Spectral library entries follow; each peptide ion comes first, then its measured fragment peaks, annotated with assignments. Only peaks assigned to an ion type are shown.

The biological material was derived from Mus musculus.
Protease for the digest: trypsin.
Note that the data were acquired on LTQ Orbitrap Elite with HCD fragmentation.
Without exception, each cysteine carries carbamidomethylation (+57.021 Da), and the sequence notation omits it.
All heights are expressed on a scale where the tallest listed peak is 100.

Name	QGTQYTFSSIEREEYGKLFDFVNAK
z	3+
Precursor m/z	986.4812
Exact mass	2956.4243
m/z, intensidad, asignación
120.081, 25, Imm-F
129.102, 34, y1-H2O
136.076, 15, Imm-Y
147.113, 21, y1
186.087, 15, b2
218.150, 20, y2
233.165, 24, int LF-CO
261.160, 15, int LF
269.125, 23, b3-H2O
270.109, 13, b3-NH3
287.135, 26, b3
332.192, 30, y3
398.167, 32, b4-NH3
578.330, 24, y5
693.352, 12, y6
840.428, 16, y7
858.440, 15, y14²⁺
953.491, 24, y8
979.504, 12, y16²⁺
980.479, 100, precursor-H2O³⁺
1023.016, 10, y17²⁺
1023.516, 15, y17²⁺ isotope
1066.533, 35, y18²⁺
1131.552, 10, y19-NH3²⁺
1138.613, 10, y10
1140.063, 41, y19²⁺
1181.580, 13, y20-H2O²⁺
1182.071, 26, y20-NH3²⁺
1190.588, 79, y20²⁺
1255.597, 10, b21-NH3²⁺
1272.125, 54, y21²⁺
1336.169, 10, y22²⁺
1386.695, 15, y23²⁺
$$$$
Probability: 0.99

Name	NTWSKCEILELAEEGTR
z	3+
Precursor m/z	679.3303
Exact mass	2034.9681
m/z, intensidad, asignación
159.092, 18, Imm-W
175.119, 22, y1
188.103, 13, a2
216.098, 15, b2
333.187, 22, y3
462.231, 26, y4
591.272, 54, y5
662.309, 100, y6
775.403, 57, y7
886.425, 9, y8-H2O
904.436, 57, y8
906.379, 26, b7
1017.522, 29, y9
1019.462, 35, b8
$$$$
Probability: 0.99